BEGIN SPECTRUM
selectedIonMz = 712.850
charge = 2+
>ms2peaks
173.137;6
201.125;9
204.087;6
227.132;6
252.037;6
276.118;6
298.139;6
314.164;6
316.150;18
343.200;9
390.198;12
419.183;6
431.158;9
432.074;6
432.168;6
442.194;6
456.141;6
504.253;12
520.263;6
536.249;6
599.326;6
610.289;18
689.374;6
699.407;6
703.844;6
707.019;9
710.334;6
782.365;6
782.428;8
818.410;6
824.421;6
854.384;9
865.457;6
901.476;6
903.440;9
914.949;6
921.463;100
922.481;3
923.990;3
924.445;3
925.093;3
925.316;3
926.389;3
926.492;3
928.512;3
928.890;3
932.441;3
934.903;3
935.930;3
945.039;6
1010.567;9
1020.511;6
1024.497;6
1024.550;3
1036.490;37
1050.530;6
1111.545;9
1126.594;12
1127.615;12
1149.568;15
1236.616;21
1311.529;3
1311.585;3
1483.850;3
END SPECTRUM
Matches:
1. TSSLDPTIGYENK - confident, 99%
PTMs: none | Formula: C61H97N15O24 | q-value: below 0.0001 | Residues whose order the peaks leave open: T1-S2, T7-I8, G9-Y10, E11-K13
Identified fragments:
- 921.463: y8
- 1036.490: y9
- 1236.616: y11
- 316.150: internal-SLD
- 610.289: y5
- 1149.568: y10
- 390.198: y3
- 903.440: y8-H2O
- 276.118: b3
- 298.139: internal-SLD-H2O
- 703.844: prec-H2O^2+
- 824.421: y7

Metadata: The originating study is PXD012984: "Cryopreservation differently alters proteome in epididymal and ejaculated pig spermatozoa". The origin of the sample is Sus scrofa domesticus. Sample conditions: material: spermatozoa. Proteins were cut into peptides with trypsin. Measured on TripleTOF 5600.